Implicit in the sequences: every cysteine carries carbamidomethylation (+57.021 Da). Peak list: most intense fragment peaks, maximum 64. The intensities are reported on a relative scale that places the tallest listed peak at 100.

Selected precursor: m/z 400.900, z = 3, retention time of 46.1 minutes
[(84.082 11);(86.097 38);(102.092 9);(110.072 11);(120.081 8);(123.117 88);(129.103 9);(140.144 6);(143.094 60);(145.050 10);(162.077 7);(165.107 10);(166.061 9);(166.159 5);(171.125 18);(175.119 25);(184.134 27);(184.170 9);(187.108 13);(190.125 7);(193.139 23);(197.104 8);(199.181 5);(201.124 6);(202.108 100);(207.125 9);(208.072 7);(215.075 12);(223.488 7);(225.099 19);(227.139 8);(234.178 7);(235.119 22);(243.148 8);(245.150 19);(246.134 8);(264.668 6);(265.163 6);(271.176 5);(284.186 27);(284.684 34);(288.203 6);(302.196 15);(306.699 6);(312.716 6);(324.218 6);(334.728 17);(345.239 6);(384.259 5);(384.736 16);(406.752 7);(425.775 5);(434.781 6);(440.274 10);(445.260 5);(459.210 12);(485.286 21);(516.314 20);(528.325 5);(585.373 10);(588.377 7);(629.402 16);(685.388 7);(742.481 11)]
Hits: {"SHPHLLDIIR": "very high"}
PTMs: none | Matched intensity: 20% | Source protein: Acyl-coenzyme A dehydrogenase (Esi_0182_0007, D8LGX1) | Neutral mass: 1199.678 Da
Explained peaks:
175.12 y1
288.20 y2
516.31 y4
629.40 y5
742.48 y6
440.27 y7^2
225.10 b2
459.21 b4
271.18 y2-17
384.26 y3-17
197.10 a2
86.10 immonium L/I
110.07 immonium H

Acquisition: Sample: Ectocarpus siliculosus. Peptides were produced with trypsin as the protease. Instrument: Q Exactive HF-X; fragmentation: HCD.